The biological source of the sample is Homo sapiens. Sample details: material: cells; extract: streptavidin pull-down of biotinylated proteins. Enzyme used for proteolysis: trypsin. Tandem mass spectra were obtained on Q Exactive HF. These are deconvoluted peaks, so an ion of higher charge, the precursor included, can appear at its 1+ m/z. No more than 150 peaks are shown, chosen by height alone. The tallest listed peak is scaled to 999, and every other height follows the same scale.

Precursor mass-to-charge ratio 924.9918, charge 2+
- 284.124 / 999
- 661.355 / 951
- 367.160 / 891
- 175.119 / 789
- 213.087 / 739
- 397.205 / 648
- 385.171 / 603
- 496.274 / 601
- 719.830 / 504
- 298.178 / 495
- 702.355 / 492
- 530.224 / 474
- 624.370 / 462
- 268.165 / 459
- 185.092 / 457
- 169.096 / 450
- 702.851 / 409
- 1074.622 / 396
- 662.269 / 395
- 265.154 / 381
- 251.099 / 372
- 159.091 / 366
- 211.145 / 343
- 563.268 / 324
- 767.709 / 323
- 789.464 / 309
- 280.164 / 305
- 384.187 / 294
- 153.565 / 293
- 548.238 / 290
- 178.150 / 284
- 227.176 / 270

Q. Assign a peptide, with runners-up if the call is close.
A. DPATYNIATLKPLGEVF (prob. 0.99)

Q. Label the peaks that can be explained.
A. 265.154 y2, 661.355 y6, 1074.622 y10, 213.087 b2, 284.124 b3, 385.171 b4, 548.238 b5, 662.269 b6, 367.160 b4-H2O, 530.224 b5-H2O, 185.092 a2, 169.096 PA internal, 211.145 PL internal, 268.165 PLG internal, 397.205 PLGE internal, 496.274 PLGEV internal

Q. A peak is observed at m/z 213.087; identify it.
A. The peak at m/z 213.087 belongs to b2, i.e. the first 2 residues (DP), charge 1+.

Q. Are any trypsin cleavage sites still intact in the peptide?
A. No.